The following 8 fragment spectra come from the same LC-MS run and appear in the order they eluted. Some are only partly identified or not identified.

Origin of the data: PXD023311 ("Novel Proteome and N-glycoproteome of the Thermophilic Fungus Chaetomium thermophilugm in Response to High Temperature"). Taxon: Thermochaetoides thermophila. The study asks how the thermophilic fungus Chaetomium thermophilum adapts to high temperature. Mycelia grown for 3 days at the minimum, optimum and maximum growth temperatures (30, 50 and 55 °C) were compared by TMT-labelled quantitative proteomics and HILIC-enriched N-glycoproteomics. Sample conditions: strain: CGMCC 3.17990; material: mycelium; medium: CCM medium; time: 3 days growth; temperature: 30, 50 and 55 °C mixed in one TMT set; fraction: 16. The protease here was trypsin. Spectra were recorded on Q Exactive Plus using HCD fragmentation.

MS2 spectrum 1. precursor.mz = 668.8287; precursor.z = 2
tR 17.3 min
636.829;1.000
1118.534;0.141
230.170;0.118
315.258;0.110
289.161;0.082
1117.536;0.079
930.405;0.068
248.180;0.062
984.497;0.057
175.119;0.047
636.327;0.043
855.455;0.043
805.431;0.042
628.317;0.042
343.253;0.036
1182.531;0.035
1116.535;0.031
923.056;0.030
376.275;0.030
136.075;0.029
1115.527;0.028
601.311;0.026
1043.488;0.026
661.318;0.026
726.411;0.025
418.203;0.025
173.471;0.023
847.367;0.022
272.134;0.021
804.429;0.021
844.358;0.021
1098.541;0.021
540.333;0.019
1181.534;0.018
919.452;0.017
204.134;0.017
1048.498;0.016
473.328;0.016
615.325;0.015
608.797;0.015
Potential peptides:
  [TMT6plex]-IM[Oxidation]NWEENR (fairly high)
Bond coverage: 5 of 7
Protein's organism: Chaetomium thermophilum
Termini: one end was not made by the enzyme
Residues the ladder does not order: N3-E5
Identified fragments:
636.829;1.000 parent-CH4SO^2
1118.534;0.141 unassigned
230.170;0.118 tag ion
315.258;0.110 a1
289.161;0.082 y2
1117.536;0.079 unassigned
930.405;0.068 y7-CH4SO
248.180;0.062 unassigned
984.497;0.057 b6-CH4SO
175.119;0.047 y1
636.327;0.043 unassigned
855.455;0.043 b5-CH4SO
805.431;0.042 unassigned
628.317;0.042 unassigned
343.253;0.036 b1
1182.531;0.035 unassigned
1116.535;0.031 unassigned
923.056;0.030 unassigned
376.275;0.030 unassigned
136.075;0.029 unassigned
1115.527;0.028 unassigned
601.311;0.026 unassigned
1043.488;0.026 unassigned
661.318;0.026 unassigned
726.411;0.025 b4-CH4SO
418.203;0.025 y3
173.471;0.023 unassigned
847.367;0.022 y6
272.134;0.021 y2-NH3
804.429;0.021 unassigned
844.358;0.021 unassigned
1098.541;0.021 b7-CH4SO
540.333;0.019 b3-CH4SO
1181.534;0.018 unassigned
919.452;0.017 b5
204.134;0.017 unassigned
1048.498;0.016 b6
473.328;0.016 unassigned
615.325;0.015 unassigned
608.797;0.015 unassigned

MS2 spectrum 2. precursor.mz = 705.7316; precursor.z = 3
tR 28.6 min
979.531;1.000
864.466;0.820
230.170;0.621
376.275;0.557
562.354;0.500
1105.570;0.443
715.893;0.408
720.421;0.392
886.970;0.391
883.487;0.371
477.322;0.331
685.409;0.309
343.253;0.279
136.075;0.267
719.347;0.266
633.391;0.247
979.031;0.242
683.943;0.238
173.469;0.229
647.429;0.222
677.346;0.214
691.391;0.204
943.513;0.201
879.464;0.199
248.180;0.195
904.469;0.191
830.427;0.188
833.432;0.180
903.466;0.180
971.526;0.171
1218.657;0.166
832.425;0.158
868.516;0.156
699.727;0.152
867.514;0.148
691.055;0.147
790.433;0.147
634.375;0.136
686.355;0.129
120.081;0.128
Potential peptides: no peptide assigned

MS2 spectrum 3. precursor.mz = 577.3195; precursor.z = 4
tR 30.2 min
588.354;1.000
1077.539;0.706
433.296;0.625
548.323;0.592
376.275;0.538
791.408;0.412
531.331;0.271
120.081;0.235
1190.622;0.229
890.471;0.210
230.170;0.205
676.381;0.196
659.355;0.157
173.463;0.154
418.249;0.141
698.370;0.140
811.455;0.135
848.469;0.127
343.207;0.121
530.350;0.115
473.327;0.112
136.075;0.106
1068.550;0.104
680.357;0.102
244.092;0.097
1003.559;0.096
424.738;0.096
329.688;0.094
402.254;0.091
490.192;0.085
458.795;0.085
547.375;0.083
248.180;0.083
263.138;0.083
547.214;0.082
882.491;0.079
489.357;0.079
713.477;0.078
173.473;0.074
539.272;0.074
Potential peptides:
  [TMT6plex]-STLGPYGGDLLLVDQN[Deamidated]GK[TMT6plex] (high)
Bond coverage: 13 of 17
Protein's organism: Chaetomium thermophilum
Residues the ladder does not order: S1-T2, P5-Y6, G7-D9
Identified fragments:
588.354;1.000 b4
1077.539;0.706 b9
433.296;0.625 y2
548.323;0.592 y3
376.275;0.538 y1
791.408;0.412 y5
531.331;0.271 b3
120.081;0.235 unassigned
1190.622;0.229 b10
890.471;0.210 y6
230.170;0.205 tag ion
676.381;0.196 y4
659.355;0.157 y4-NH3
173.463;0.154 unassigned
418.249;0.141 b2
698.370;0.140 unassigned
811.455;0.135 unassigned
848.469;0.127 b6
343.207;0.121 unassigned
530.350;0.115 unassigned
473.327;0.112 unassigned
136.075;0.106 imm(Y)
1068.550;0.104 unassigned
680.357;0.102 unassigned
244.092;0.097 internal DQ
1003.559;0.096 y7
424.738;0.096 unassigned
329.688;0.094 unassigned
402.254;0.091 unassigned
490.192;0.085 internal PYGGD
458.795;0.085 unassigned
547.375;0.083 unassigned
248.180;0.083 unassigned
263.138;0.083 unassigned
547.214;0.082 unassigned
882.491;0.079 unassigned
489.357;0.079 unassigned
713.477;0.078 unassigned
173.473;0.074 unassigned
539.272;0.074 unassigned

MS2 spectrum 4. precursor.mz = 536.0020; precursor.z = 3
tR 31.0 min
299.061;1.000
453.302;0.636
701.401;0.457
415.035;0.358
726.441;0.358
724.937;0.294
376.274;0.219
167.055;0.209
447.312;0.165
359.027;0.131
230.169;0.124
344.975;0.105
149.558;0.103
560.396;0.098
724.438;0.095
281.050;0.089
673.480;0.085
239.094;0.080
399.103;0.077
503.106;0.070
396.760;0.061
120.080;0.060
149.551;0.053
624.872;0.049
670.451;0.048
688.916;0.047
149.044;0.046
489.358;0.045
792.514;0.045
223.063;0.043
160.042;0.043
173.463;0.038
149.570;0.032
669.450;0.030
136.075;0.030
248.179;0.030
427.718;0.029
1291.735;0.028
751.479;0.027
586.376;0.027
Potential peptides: none found

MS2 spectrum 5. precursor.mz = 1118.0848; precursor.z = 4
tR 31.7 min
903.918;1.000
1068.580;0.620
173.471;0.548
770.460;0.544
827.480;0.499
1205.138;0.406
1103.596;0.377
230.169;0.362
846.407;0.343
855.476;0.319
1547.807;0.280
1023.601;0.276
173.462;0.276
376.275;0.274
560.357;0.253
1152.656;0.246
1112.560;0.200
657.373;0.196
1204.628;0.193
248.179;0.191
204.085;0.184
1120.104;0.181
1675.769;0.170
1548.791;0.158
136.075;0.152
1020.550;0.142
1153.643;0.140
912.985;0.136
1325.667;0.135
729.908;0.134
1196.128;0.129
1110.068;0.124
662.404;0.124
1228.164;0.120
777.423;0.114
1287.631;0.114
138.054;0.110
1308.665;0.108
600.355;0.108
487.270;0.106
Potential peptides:
  [TMT6plex]-QELGLGPVEQFDYLNQGNTPTIDGVDDK[TMT6plex]AEFAATK[TMT6plex] as its M+1 isotope (fairly high)
Bond coverage: 13 of 34
Protein's organism: Chaetomium thermophilum
Residues the ladder does not order: Q1-E2, P7-V8, E9-Q16, G17-T19, P20-I22, G24-V25, K28-T34
Identified fragments:
903.918;1.000 unassigned
1068.580;0.620 y16^2
173.471;0.548 unassigned
770.460;0.544 b5
827.480;0.499 b6
1205.138;0.406 y19^2 M+1
1103.596;0.377 unassigned
230.169;0.362 tag ion
846.407;0.343 unassigned
855.476;0.319 y12^2
1547.807;0.280 unassigned
1023.601;0.276 b8
173.462;0.276 unassigned
376.275;0.274 y1
560.357;0.253 unassigned
1152.656;0.246 unassigned
1112.560;0.200 unassigned
657.373;0.196 b4
1204.628;0.193 y19^2
248.179;0.191 unassigned
204.085;0.184 unassigned
1120.104;0.181 unassigned
1675.769;0.170 unassigned
1548.791;0.158 unassigned
136.075;0.152 imm(Y)
1020.550;0.142 unassigned
1153.643;0.140 unassigned
912.985;0.136 y13^2
1325.667;0.135 unassigned
729.908;0.134 unassigned
1196.128;0.129 y19-NH3^2
1110.068;0.124 unassigned
662.404;0.124 y8^2
1228.164;0.120 unassigned
777.423;0.114 y10^2
1287.631;0.114 unassigned
138.054;0.110 unassigned
1308.665;0.108 unassigned
600.355;0.108 b3
487.270;0.106 b2

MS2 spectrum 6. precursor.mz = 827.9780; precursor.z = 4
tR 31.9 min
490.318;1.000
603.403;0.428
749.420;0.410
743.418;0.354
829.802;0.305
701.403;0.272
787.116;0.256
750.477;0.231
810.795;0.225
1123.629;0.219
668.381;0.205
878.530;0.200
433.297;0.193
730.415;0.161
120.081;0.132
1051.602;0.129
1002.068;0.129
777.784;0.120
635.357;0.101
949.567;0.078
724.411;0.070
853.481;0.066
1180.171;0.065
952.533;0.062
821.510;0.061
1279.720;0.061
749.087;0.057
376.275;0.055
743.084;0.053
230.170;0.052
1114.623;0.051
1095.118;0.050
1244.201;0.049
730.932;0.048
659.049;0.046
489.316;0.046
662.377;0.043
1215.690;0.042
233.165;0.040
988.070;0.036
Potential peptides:
  [TMT6plex]-EK[TMT6plex]EEEK[TMT6plex]PSATSVVSGLAGAFLGGK[TMT6plex] as its M+1 isotope (high)
Bond coverage: 14 of 23
Protein's organism: Chaetomium thermophilum
Residues the ladder does not order: E1-K6, P7-S11
Identified fragments:
490.318;1.000 y3
603.403;0.428 y4
749.420;0.410 b15^3
743.418;0.354 unassigned
829.802;0.305 b18^3
701.403;0.272 b13^3
787.116;0.256 b16^3
750.477;0.231 y5
810.795;0.225 b17^3
1123.629;0.219 b15^2
668.381;0.205 b12^3
878.530;0.200 y7
433.297;0.193 y2
730.415;0.161 b14^3
120.081;0.132 imm(F)
1051.602;0.129 b13^2
1002.068;0.129 b12^2
777.784;0.120 unassigned
635.357;0.101 b11^3
949.567;0.078 y8
724.411;0.070 unassigned
853.481;0.066 b19^3
1180.171;0.065 b16^2
952.533;0.062 b11^2
821.510;0.061 y6
1279.720;0.061 b19^2
749.087;0.057 unassigned
376.275;0.055 y1
743.084;0.053 unassigned
230.170;0.052 tag ion
1114.623;0.051 b15-H2O^2
1095.118;0.050 b14^2
1244.201;0.049 b18^2
730.932;0.048 b6^2
659.049;0.046 unassigned
489.316;0.046 unassigned
662.377;0.043 unassigned
1215.690;0.042 b17^2
233.165;0.040 unassigned
988.070;0.036 unassigned

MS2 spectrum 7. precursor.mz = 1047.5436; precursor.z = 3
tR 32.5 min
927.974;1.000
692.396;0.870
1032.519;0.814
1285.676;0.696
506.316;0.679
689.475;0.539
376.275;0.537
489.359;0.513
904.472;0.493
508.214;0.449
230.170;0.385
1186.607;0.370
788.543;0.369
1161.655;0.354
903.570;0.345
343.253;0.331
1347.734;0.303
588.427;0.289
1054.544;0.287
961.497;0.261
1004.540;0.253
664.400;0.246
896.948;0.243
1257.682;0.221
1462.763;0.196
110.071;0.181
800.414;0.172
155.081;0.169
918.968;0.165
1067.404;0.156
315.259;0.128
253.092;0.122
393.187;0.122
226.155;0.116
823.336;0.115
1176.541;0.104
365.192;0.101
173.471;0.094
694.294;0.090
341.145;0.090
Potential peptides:
  [TMT6plex]-LYWPDGAPGVPGTHDWEEDVTVLK[TMT6plex] as its M+1 isotope (high)
Bond coverage: 18 of 23
Protein's organism: Chaetomium thermophilum
Residues the ladder does not order: P4-D5, P8-G9, P11-T13
Identified fragments:
927.974;1.000 y14^2
692.396;0.870 b3
1032.519;0.814 unassigned
1285.676;0.696 b10
506.316;0.679 b2
689.475;0.539 y4
376.275;0.537 y1
489.359;0.513 y2
904.472;0.493 b5
508.214;0.449 internal PGTHD
230.170;0.385 tag ion
1186.607;0.370 b9
788.543;0.369 y5
1161.655;0.354 y8
903.570;0.345 y6
343.253;0.331 b1
1347.734;0.303 y9
588.427;0.289 y3
1054.544;0.287 y17^2
961.497;0.261 b6
1004.540;0.253 unassigned
664.400;0.246 a3
896.948;0.243 b15^2
1257.682;0.221 a10
1462.763;0.196 y10
110.071;0.181 imm(H)
800.414;0.172 y11^2
155.081;0.169 internal PG
918.968;0.165 y14-H2O^2
1067.404;0.156 unassigned
315.259;0.128 a1
253.092;0.122 internal HD
393.187;0.122 internal PGTH
226.155;0.116 unassigned
823.336;0.115 unassigned
1176.541;0.104 b19^2
365.192;0.101 unassigned
173.471;0.094 unassigned
694.294;0.090 internal PGTHDW
341.145;0.090 internal PDGA

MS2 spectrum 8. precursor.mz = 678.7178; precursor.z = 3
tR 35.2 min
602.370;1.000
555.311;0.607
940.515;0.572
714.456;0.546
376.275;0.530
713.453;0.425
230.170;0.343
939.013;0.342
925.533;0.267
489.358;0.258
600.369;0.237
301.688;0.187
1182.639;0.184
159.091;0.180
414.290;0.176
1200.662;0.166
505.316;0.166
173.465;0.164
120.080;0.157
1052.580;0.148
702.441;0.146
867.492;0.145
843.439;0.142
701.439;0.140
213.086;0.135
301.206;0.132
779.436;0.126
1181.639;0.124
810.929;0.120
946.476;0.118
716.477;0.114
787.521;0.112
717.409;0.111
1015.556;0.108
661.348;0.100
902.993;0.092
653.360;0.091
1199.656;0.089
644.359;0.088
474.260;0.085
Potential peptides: unknown